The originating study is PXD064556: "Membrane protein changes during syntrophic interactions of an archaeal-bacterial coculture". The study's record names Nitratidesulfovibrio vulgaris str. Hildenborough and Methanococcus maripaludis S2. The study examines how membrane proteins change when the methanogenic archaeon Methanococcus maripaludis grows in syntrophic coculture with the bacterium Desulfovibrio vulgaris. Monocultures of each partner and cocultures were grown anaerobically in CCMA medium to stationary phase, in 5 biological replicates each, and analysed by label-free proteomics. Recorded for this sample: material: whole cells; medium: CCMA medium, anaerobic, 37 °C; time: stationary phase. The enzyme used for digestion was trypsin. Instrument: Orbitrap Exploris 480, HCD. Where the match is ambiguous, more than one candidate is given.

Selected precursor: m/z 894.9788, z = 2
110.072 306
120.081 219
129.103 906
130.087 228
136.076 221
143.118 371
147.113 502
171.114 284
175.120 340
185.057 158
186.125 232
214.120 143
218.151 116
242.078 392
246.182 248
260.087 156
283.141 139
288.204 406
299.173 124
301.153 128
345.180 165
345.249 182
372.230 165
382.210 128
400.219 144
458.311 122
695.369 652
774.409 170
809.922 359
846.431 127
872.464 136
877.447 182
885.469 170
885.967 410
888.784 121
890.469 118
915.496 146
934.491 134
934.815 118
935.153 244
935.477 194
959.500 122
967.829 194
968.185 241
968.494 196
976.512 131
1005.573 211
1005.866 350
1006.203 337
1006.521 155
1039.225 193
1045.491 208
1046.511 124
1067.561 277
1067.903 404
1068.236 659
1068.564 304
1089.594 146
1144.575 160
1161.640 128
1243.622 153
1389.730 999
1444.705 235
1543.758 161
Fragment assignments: y1-H2O+ = 129.103; y1-NH3+ = 130.087; a2+ = 143.118; y1+ = 147.113; b2+ = 171.114; y2+ = 246.182; b4+ = 299.173; y3+ = 345.249; b5-H2O+ = 382.210; b5+ = 400.219; y12++ = 695.369; y14++ = 774.409; y15++ = 809.922; precursor-H2O++ = 885.967; y10+ = 1161.640; y12+ = 1389.730; b14+ = 1444.705; b15+ = 1543.758
Proposed peptide: AVAGTPMATMRLEDVVK
Assignment confidence: very high, 99%
Other possibilities: none in contention
Monoisotopic mass: 1787.9274 Da
Matched intensity: 39%
Bond coverage: 8 of 16
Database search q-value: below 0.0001
Protein: Superoxide dismutase (sodB, Q729E1)
Residues: 38-54
Residues the ladder does not order: A1-V2, P6-M7, A8-D14